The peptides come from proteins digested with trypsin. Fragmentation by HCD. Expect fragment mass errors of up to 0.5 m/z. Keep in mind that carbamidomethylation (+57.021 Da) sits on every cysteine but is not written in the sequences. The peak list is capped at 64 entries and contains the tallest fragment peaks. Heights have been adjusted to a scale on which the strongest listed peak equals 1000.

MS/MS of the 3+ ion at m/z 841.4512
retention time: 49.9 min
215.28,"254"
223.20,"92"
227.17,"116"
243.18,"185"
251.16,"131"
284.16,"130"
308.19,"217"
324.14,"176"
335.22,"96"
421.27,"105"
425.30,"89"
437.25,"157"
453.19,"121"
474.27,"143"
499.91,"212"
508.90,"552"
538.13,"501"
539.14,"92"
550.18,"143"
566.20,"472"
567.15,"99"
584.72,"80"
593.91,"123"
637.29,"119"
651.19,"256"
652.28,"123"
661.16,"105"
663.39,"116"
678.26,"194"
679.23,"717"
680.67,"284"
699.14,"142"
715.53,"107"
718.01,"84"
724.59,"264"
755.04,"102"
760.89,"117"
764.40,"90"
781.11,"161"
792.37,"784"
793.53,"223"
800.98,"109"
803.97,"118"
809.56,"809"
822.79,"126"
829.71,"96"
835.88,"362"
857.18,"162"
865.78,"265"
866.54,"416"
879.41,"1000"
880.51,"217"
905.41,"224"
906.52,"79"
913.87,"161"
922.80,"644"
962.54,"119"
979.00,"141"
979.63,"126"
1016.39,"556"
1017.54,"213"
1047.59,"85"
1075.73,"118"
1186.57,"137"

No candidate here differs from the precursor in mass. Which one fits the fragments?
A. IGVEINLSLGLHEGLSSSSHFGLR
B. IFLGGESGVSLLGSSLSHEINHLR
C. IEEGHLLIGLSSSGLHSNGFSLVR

Answer: C

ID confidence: 0.99
Ion assignments: b2 at 243.18, b8++ at 453.19, y4 at 474.27, y9++ at 508.90, b10++ or a5 at 538.13, b5 at 566.20, b5 isotope at 567.15, y11++ at 593.91, y12++ at 637.29, y6 at 678.26, b6 at 679.23, y13++ at 680.67, y21+++ at 718.01, y14++ at 724.59, a7 at 764.40, y15++ at 781.11, y7 or b7 at 792.37, y23+++ at 803.97, y16++ at 809.56, y17++ or b17++ at 865.78, y8 at 879.41, y8 isotope at 880.51, b8 at 905.41, b8 isotope at 906.52, b18++ or y18++ at 922.80, b9 at 962.54, y19++ at 979.00, y9 at 1016.39, y9 isotope at 1017.54, y20++ or a10 at 1047.59, y11 at 1186.57